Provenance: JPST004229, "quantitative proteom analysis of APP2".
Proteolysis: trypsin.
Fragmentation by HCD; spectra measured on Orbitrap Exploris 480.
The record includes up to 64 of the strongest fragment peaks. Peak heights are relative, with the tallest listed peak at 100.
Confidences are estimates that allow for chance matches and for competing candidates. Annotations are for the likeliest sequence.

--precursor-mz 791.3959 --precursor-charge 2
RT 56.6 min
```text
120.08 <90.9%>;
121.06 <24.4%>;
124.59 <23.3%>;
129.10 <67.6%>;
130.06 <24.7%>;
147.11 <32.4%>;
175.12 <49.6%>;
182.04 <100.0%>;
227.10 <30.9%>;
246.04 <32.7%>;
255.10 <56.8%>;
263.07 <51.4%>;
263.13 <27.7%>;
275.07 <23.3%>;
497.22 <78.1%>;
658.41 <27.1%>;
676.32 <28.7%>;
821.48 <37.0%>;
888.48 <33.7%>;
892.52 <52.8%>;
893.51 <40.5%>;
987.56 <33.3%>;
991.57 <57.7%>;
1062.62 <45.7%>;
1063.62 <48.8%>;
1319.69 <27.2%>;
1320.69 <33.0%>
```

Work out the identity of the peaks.
147.11: y1 +K; 658.41: y6; 821.48: y7 +Y; 892.52: y8 +A; 991.57: y9 +V; 1062.62: y10 +A; 1319.69: y13 +EGA; 263.07: b2 +DM[Oxidation]; 129.10: y1-H2O; 1063.62: y10+i; 1320.69: y13+i

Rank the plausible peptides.
- DM[Oxidation]EGAAVAYVADLLK [secure, 99%]

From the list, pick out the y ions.
y1, y6, y7, y8, y9, y10 and y13.